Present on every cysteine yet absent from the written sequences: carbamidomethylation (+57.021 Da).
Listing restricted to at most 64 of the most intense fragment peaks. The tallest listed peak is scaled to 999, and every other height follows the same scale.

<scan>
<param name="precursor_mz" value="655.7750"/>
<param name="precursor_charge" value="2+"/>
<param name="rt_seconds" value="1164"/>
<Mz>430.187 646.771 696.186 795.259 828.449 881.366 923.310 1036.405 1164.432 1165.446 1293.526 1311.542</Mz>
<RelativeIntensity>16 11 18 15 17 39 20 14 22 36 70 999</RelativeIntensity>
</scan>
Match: no confident match
Precursor neutral mass: 1309.535 Da

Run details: The biological material was derived from Periconia digitata. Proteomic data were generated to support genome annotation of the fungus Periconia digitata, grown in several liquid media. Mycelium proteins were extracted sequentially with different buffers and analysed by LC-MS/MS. Recorded for this sample: strain: Y3 (CNCM I-4278); material: mycelium. The peptides result from digestion with trypsin. The spectra were recorded on timsTOF Pro.